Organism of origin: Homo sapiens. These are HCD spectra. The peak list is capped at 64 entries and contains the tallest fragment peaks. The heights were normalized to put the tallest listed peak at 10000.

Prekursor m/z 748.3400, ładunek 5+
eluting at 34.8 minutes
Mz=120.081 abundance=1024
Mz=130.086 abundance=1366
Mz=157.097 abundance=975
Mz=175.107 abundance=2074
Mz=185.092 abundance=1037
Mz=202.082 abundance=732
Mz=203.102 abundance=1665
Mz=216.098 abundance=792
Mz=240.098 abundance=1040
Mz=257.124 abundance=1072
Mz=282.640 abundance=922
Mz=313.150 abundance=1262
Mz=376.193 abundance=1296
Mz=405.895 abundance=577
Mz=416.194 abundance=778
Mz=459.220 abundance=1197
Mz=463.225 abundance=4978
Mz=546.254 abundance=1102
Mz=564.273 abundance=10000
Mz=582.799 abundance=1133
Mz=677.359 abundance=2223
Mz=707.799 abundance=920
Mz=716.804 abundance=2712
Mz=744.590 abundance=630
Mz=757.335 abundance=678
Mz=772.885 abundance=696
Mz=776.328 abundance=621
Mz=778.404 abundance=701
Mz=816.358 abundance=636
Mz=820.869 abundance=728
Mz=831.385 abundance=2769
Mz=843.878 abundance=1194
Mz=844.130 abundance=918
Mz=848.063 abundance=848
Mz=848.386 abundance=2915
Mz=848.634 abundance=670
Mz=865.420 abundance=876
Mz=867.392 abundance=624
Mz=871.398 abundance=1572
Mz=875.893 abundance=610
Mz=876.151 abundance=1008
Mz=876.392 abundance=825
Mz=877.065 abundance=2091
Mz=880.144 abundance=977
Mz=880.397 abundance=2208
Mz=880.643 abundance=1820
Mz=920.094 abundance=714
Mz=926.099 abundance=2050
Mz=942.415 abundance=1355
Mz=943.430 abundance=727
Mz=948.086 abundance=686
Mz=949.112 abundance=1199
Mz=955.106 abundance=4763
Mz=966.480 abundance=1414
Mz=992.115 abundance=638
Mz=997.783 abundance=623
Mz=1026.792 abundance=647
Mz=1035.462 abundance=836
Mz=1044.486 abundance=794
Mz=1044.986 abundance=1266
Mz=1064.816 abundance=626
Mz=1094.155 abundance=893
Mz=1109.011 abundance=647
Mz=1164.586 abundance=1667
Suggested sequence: TTQQSNSQSFSTSHEGLEEDKDHPTTSTLTSSNR [0.99]
Calculated monoisotopic mass: 3736.6685 Da | Bond coverage: 19 of 33 | Protein's organism: Homo sapiens | Precursor neutral mass: 3736.664 Da
Annotation: 120.081 = imm(F), 175.107 = a(2), 185.092 = b(2)-H2O, 202.082 = internal SN, 203.102 = b(2), 216.098 = internal QS, 257.124 = internal QQ, 282.640 = y(5)^2, 313.150 = b(3)-H2O, 376.193 = y(3), 459.220 = b(4), 463.225 = y(4), 546.254 = b(5), 564.273 = y(5), 582.799 = y(11)^2, 677.359 = y(6), 772.885 = y(14)^2, 778.404 = y(7), 848.063 = y(23)^3, 877.065 = y(24)^3, 926.099 = y(25)^3, 955.106 = y(26)^3, 966.480 = y(9), 997.783 = y(27)^3, 1026.792 = y(28)^3, 1044.486 = y(19)^2, 1044.986 = y(19)^2 isotope, 1064.816 = y(29)^3, 1109.011 = y(20)^2, 1164.586 = y(11)